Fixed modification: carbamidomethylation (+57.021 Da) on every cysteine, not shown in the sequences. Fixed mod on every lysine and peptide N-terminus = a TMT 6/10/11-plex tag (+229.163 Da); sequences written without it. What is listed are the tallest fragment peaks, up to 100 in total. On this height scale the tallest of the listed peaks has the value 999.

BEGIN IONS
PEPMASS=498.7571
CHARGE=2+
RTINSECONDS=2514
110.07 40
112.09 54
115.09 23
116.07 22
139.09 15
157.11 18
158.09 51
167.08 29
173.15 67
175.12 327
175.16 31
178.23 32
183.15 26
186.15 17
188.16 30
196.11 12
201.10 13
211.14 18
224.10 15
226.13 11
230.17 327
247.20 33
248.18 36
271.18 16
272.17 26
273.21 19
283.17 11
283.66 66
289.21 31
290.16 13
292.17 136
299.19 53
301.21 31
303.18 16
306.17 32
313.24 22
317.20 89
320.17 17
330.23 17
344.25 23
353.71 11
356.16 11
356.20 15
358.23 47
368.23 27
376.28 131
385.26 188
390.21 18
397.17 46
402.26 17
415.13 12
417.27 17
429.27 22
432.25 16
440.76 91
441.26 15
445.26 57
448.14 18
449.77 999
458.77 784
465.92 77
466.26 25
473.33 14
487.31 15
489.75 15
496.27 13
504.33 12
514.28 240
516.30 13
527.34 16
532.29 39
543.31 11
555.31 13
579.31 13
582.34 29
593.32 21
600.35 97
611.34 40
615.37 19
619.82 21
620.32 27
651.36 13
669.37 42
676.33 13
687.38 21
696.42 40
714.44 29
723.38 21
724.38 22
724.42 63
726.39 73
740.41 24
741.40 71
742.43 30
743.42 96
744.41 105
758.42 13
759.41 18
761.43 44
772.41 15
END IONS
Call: S[+79.9663]PLAGSR (0.50); S[+79.9663]GGTPIR (0.10)
More than one sequence is compatible with the scan.
Precursor neutral mass: 995.500 Da
Peak identities under the best match: 449.77 p-H3PO4^2, 230.17 intact tag, 175.12 y1, 600.35 y6, 724.42 b6-H3PO4, 112.09 Imm-R-NH3, 158.09 y1-NH3, 397.17 b1, 582.34 y6-H2O, 157.11 y1-H2O, 390.21 y4, 489.75 p-H2O^2, 579.31 a3

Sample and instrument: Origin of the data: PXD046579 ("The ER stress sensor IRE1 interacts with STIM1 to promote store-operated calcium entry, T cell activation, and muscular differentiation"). Species of origin: Mus musculus. Phosphoproteomic comparison of IRE1 knockout mouse embryonic fibroblasts with knockout cells re-expressing HA-tagged IRE1, grown in 25 mM glucose medium. Biological replicates of both genotypes were TMT-labelled, pooled and analysed in a single multiplexed run after phosphopeptide enrichment. Conditions of this sample: strain: mouse embryonic fibroblasts; material: cells; medium: 25 mM glucose medium; extract: Fe-NTA phosphopeptide enrichment; mixed genotypes: IRE1 knockout and IRE1 knockout with IRE1-HA re-expression. The digestion used trypsin. Acquisition details: instrument Orbitrap Fusion Lumos, fragmentation HCD.